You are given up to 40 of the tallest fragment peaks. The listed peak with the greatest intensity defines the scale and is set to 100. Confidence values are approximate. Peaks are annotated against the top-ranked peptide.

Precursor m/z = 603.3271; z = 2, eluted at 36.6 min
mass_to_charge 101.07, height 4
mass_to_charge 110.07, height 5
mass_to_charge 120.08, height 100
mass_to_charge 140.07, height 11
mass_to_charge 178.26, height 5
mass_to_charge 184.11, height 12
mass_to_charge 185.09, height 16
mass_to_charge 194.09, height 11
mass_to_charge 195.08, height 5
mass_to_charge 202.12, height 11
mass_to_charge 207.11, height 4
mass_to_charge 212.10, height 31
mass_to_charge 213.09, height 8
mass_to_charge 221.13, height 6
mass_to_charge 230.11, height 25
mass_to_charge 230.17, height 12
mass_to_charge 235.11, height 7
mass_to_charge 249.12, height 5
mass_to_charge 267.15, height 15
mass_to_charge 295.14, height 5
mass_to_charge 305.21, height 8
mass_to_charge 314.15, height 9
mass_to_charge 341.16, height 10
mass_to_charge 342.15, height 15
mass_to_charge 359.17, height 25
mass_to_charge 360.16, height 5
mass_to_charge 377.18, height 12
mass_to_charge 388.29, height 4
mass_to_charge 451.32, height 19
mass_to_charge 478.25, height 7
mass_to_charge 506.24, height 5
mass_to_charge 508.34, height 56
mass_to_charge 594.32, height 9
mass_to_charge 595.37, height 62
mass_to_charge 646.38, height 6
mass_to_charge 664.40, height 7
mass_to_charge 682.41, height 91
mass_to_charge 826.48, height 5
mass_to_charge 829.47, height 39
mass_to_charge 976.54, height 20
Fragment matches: 451.32 is y1; 508.34 is y2; 595.37 is y3; 682.41 is y4; 829.47 is y5; 976.54 is y6; 230.11 is b2; 377.18 is b3; 664.40 is y4-H2O; 212.10 is b2-H2O; 213.09 is b2-NH3; 359.17 is b3-H2O; 360.16 is b3-NH3; 506.24 is b4-H2O; 101.07 is a1; 202.12 is a2; 594.32 is precursor-H2O++; 207.11 is internal FS-CO; 221.13 is internal TF-CO; 235.11 is internal FS; 249.12 is internal TF; 267.15 is internal FF-CO; 295.14 is internal FF; 120.08 is immonium F; 305.21 is cleaved tag
Best candidate: QTFFSSGK[TMTpro]
P(correct): 99%
Modified residues: a TMTpro tag on K8
Share of listed intensity explained: 81%
Backbone bonds with an ion: 6 of 7
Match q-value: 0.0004
Species: Mus musculus

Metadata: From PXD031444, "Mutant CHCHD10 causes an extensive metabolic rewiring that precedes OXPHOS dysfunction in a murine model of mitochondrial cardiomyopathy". Derived from Mus musculus. Sample conditions: material: heart. The proteins were cleaved with trypsin. MS instrument: Orbitrap Fusion Lumos | fragmentation: HCD.